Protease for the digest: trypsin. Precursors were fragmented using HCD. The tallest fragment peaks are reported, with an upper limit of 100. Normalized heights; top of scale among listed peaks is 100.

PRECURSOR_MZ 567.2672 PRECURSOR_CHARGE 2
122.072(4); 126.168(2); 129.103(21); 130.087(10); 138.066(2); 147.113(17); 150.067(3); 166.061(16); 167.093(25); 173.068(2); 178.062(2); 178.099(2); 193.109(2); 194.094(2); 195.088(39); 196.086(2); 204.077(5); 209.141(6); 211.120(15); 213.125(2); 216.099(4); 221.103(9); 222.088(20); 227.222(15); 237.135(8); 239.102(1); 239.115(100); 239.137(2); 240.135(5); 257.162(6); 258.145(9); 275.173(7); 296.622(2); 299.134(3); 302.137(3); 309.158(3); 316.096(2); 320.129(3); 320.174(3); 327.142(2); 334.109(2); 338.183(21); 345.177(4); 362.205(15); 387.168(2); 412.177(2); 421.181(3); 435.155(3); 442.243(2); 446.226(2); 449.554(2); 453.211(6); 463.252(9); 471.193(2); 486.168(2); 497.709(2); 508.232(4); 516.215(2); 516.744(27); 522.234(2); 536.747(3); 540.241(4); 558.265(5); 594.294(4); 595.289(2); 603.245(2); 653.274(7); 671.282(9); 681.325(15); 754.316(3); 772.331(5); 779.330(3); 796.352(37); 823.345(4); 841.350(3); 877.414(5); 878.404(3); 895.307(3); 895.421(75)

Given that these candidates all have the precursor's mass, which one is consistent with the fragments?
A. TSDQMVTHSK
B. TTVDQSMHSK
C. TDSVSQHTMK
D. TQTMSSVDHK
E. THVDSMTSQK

The answer is E. Matching b and y ions: 2 for A, 2 for B, 2 for C, 2 for D and 15 for E.

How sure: 0.99
Identified fragments: y1 +K (147.113), y2 +Q (275.173), y3 +S (362.205), y4 +T (463.252), y5 +M (594.294), y6 +S (681.325), y7 +D (796.352), y8 +V (895.421), y9 2+ +H (516.744), b2 +TH (239.115), b3 +V (338.183), b4 +D (453.211), b5 +S (540.241), b6 +M (671.282), b7 +T (772.331), y1-H2O (129.103), y1-NH3 (130.087), y2-H2O (257.162), y2-NH3 (258.145), y3-NH3 (345.177), y4-NH3 (446.226), y7-NH3 (779.330), y8-H2O (877.414), y9-NH3 2+ (508.232), b2-H2O (221.103), b3-H2O (320.174), b5-H2O (522.234), b6-H2O (653.274), b6-H2O 2+ (327.142), b7-H2O (754.316), b8-H2O (841.350), b8-H2O 2+ (421.181), a2 (211.120), parent-H2O 2+ (558.265), int. HV-CO (209.141), int. SQ (216.099), int. HV (237.135), int. VDS (302.137), int. DSM-H2O (316.096), int. SMT (320.129), int. DSM (334.109), int. DSMT (435.155)